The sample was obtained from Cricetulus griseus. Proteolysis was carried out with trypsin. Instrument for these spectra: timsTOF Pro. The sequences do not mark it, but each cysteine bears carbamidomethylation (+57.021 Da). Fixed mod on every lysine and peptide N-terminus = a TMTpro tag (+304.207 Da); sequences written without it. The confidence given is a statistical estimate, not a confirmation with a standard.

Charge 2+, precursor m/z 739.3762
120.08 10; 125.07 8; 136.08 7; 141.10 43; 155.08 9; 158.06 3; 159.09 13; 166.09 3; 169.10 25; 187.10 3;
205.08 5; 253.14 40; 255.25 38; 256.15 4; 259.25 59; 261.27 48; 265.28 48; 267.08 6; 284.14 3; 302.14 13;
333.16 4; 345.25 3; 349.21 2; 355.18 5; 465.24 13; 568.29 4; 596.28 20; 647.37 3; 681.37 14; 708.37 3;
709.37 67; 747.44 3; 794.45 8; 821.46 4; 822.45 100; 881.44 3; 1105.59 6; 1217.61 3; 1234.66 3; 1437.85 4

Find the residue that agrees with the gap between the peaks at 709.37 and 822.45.
Here the gap is 113.08, a match for leucine or isoleucine (L/I) with its residue mass of 113.08.

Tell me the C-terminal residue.
Residue: aspartate (D).

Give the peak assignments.
imm(W)	159.09
y2	205.08
y3	302.14
b1	465.24
a2	568.29
b2	596.28
a3	681.37
b3	709.37
a4	794.45
b4	822.45
b6	1105.59

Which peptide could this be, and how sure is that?
1. CMLLPWAPAD [99%]

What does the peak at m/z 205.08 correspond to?
m/z 205.08, ion y2, the last 2 residues (AD), charge 1+.

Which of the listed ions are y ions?
y2 and y3.

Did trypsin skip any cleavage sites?
No, none.